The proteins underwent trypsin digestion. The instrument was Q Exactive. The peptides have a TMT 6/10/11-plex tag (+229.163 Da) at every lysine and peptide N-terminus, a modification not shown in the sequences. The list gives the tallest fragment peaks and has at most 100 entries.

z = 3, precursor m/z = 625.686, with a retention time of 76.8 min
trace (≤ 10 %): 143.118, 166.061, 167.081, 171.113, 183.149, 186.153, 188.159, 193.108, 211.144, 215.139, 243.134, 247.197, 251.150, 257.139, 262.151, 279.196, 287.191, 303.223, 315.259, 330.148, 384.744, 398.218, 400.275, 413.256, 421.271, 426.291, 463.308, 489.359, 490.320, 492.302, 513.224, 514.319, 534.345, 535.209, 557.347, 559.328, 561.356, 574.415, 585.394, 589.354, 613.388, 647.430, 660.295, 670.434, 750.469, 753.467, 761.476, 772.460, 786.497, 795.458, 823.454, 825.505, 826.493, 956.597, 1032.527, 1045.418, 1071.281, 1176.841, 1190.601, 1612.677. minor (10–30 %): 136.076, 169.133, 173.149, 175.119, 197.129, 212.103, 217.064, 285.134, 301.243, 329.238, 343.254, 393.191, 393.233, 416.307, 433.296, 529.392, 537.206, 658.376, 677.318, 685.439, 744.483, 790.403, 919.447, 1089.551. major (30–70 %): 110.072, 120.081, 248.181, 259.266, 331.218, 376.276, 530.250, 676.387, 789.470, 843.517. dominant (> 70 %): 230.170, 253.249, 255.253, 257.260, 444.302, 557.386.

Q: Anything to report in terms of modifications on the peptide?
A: Negative.

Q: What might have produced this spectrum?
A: TLIQTGLELFHMSR (confidence 0.99)

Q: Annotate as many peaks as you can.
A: 110.072: immonium H; 120.081: immonium F; 175.119: y1; 230.170: cleaved tag; 262.151: y2; 303.223: a1; 331.218: b1; 393.191: y3; 398.218: LFH internal; 416.307: a2; 426.291: b2-H2O; 444.302: b2; 513.224: y4-NH3; 529.392: a3; 530.250: y4; 557.386: b3; 660.295: y5-NH3; 677.318: y5; 685.439: b4; 786.497: b5; 790.403: y6; 825.505: b6-H2O; 826.493: b6-NH3; 843.517: b6; 919.447: y7; 956.597: b7; 1032.527: y8; 1089.551: y9; 1190.601: y10

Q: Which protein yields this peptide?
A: Proteasome activator subunit 4 (KIW84_054632, A0A9D4WVV0, Pisum sativum), residues 69 to 82.

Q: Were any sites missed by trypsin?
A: The peptide contains none.